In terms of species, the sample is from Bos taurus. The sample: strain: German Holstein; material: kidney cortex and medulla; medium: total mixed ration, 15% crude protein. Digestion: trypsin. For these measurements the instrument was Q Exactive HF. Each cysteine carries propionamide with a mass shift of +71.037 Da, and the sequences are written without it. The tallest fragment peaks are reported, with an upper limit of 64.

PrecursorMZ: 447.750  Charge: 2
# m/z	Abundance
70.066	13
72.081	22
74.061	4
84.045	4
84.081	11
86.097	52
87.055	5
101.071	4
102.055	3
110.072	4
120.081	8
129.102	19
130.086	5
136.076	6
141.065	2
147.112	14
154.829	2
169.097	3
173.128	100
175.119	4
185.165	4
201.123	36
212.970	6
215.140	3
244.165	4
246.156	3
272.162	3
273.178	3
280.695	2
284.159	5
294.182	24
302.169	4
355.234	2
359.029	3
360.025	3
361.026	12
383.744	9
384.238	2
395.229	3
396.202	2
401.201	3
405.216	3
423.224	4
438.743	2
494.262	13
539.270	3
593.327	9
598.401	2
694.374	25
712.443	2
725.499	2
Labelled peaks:
| m/z | ion |
|---|---|
| 173.128 | a2+ |
| 86.097 | imm. L/I |
| 201.123 | b2+ |
| 694.374 | y6+ |
| 294.182 | y2+ |
| 72.081 | imm. V |
| 129.102 | y1-H2O+ |
| 147.112 | y1+ |
| 494.262 | y4+ |
| 84.081 | imm. K-NH3 |
| 593.327 | y5+ |
| 120.081 | imm. F |
| 130.086 | y1-NH3+ |
| 284.159 | b3-H2O+ |
| 74.061 | imm. T |
| 84.045 | imm. E-H2O |
| 302.169 | b3+ |
| 423.224 | y3+ |
| 405.216 | y3-H2O+ |
| 215.140 | internal-LT |
| 395.229 | y7-H2O++ |
| 102.055 | imm. E |
| 401.201 | internal-TVAE |
| 272.162 | internal-TVA |
| 438.743 | p-H2O++ |
Best hit: SLTVAEFK [very high, 99%]
Formula: C41H67N9O13
Matched intensity: 78%
Protein: Tubulin-folding cofactor B (TBCB, Q5E951)
Protein positions: 31-38
Taxon: Bos taurus
Order not shown by the fragments: S1-L2